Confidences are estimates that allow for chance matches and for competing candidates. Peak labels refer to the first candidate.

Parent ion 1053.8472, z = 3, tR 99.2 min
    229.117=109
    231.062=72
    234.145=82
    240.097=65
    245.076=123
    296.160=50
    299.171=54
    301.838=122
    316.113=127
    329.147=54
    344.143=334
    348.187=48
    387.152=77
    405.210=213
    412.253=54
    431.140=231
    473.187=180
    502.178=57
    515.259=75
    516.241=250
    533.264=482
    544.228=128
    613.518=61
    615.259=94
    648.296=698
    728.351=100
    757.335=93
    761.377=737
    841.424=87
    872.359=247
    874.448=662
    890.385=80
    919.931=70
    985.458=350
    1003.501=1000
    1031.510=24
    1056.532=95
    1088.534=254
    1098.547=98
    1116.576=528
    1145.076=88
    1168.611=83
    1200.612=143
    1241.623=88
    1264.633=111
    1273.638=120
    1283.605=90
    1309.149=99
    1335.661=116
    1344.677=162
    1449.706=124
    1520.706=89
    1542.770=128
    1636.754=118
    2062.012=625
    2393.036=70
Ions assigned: y2 234.145, y3 348.187, y4 405.210, y5 533.264, y6 648.296, y7 761.377, y8 874.448, y9 1003.501, y10 1116.576, y13 1449.706, y14 1520.706, y20 2062.012, y20^2 1031.510, b2 229.117, b3 344.143, b4 473.187, b5 544.228, b6 615.259, b8 872.359, b9 985.458, b10 1098.547, b13 1283.605, y5-H2O 515.259, y5-NH3 516.241, y24-NH3^2 1264.633, y26-NH3^2 1335.661, int(DD) 231.062, int(DE) 245.076, int(LGGA) 299.171, int(DEA) 316.113, int(AEQ) 329.147, int(DEAA) 387.152, int(QLLG) 412.253, int(DDEA) 431.140
First choice: LDDEAAEQLLGGAIKDADAM(+15.99)LEIIDQGNSK - high
PTMs: oxidation on M20
Formula: C132H219N35O52S
Precursor mass error: -2.9 ppm
Cleavages seen: 20 of 29
Protein: 3'(2'),5'-bisphosphate nucleotidase (SMACR_00652, A0A8S8ZY43)
Order not shown by the fragments: L1-D2, E7-Q8, G11-A13, I14-D16, D18-M20, S29-K30

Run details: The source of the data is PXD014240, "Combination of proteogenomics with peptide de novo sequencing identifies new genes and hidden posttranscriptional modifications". Species: Sordaria macrospora. Sample conditions: strain: R19027 (wild type); genotype: wild type; genome: PRJNA391581; material: mycelium; time: 7 days; medium: BMM liquid medium; method: trypsin digestion, pH 8. Protease: trypsin.